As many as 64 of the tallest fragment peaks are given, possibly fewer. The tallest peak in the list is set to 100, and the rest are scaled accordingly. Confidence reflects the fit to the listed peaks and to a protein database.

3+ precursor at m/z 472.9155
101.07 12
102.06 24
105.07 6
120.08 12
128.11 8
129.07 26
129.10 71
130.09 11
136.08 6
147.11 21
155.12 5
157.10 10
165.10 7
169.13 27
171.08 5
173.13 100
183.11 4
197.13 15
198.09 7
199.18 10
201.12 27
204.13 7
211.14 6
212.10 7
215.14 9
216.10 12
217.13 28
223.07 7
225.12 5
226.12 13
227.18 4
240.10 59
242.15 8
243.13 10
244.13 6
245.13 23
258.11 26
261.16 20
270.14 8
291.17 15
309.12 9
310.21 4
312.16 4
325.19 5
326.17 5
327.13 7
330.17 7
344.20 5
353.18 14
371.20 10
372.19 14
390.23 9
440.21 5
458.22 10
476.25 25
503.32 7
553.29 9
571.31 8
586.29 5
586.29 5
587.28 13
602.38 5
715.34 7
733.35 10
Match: SIEQLLEQSQNK
Probability: 0.99
Modifications: none | Molecular formula: C59H101N17O23 | Calculated monoisotopic mass: 1415.7256 Da | Mass error: -0.7 ppm | Bonds covered: 8 of 11 | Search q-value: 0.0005 | From protein: Amino acid permease family protein (BG04_4771, A0A0B6AN71) | Position in protein: 9-20 | Organism: Priestia megaterium
Fragment annotation: [(101.07, "imm. Q"), (102.06, "imm. E"), (129.10, "y1-H2O"), (130.09, "y1-NH3"), (147.11, "y1"), (173.13, "a2"), (183.11, "b2-H2O"), (201.12, "b2"), (244.13, "y2-NH3"), (261.16, "y2"), (312.16, "b3-H2O"), (330.17, "b3"), (372.19, "y3-NH3"), (440.21, "b4-H2O"), (458.22, "b4"), (476.25, "y4"), (553.29, "b5-H2O"), (571.31, "b5"), (586.29, "y5-H2O"), (587.28, "y5-NH3"), (715.34, "y6-H2O"), (733.35, "y6")]

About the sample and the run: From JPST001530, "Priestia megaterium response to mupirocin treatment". The sample material stems from Priestia megaterium NBRC 15308 = ATCC 14581. The study examines the expression of two isoleucyl-tRNA synthetase genes (ileS1, constitutive; ileS2, stress-induced and conferring mupirocin resistance) in Priestia megaterium. Cells were grown under control conditions and with mupirocin, and their proteomes were analysed. Sample details: strain: NBRC 15308 (ATCC 14581). Peptides were generated by digestion with trypsin. MS/MS acquired on Q Exactive.